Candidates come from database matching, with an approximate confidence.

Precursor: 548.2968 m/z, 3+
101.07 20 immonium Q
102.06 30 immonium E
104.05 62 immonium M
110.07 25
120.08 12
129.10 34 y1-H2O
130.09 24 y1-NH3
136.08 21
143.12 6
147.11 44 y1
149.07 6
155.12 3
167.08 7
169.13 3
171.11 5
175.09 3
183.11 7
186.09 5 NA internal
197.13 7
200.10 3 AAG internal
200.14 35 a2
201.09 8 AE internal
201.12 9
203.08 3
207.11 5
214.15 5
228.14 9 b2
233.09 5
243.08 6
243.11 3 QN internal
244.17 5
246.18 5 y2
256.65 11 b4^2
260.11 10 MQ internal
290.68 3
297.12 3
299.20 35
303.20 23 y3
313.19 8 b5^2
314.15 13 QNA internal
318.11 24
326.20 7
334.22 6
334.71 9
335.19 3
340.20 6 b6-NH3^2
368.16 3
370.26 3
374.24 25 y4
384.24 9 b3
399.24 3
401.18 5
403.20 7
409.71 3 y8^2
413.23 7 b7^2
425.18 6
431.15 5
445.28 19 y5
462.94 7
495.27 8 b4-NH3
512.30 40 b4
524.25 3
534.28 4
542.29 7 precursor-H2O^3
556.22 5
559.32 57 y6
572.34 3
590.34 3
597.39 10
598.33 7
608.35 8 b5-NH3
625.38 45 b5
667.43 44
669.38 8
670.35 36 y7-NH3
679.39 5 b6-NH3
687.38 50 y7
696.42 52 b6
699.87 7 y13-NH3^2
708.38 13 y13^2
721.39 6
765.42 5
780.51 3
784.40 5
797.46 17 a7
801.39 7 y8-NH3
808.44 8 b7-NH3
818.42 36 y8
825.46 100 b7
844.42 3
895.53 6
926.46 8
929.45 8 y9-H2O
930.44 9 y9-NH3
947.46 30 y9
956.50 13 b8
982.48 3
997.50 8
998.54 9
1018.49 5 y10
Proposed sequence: NIRQLAEMQNAAGVK 99%
PTMs: none | Formula: C68H119N23O22S | Calculated monoisotopic mass: 1641.8621 Da | Intensity explained: 70% | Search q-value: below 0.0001 | Order taken from the database: N1-I2

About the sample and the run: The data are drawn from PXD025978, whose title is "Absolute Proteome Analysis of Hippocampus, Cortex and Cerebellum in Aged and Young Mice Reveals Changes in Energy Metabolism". Sampled organism(s): Mus musculus. Experimental condition: strain: C57BL/10J; extract: SDS lysate, MED FASP LysC and trypsin digest. Protease used: trypsin. Instrument used: Q Exactive HF. Fragmentation used: HCD.